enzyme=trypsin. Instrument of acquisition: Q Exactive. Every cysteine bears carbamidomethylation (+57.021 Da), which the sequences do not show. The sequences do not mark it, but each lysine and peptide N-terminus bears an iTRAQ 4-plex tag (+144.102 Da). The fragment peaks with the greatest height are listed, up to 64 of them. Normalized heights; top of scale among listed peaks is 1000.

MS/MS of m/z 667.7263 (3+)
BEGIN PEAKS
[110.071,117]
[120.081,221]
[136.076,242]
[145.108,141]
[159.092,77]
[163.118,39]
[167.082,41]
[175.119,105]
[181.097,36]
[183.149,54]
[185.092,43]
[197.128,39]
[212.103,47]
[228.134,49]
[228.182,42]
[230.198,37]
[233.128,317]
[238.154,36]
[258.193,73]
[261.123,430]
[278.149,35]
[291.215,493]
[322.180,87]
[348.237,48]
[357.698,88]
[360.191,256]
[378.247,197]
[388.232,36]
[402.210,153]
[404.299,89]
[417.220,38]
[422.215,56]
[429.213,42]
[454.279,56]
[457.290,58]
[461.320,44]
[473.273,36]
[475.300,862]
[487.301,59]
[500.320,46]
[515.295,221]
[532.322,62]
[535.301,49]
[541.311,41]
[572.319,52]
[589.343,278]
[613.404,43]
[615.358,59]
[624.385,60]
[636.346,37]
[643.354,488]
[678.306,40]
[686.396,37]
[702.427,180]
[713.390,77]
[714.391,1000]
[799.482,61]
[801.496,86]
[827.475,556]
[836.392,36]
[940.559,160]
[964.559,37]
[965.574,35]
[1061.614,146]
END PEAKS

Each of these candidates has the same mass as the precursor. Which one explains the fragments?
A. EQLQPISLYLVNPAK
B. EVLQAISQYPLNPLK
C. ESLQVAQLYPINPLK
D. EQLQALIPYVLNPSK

D - EQLQALIPYVLNPSK. Matches (b and y ions) = 4 for A, 2 for B, 2 for C and 15 for D.

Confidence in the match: confident, 99%
Marked peaks: 136.076 immonium Y, 145.108 cleaved tag, 167.082 PS-H2O internal, 185.092 PS internal, 212.103 NP internal, 228.134 LN internal, 233.128 PY-CO internal, 238.154 y3++, 261.123 PY internal, 291.215 y1, 360.191 PYV internal, 378.247 y2, 402.210 b2, 457.290 y3-H2O, 473.273 IPYV internal, 475.300 y3, 487.301 a3, 515.295 b3, 572.319 y4-NH3, 589.343 y4, 615.358 a4, 643.354 b4, 686.396 a5, 702.427 y5, 714.391 b5, 799.482 a6, 801.496 y6, 827.475 b6, 940.559 b7, 964.559 y7, 1061.614 y8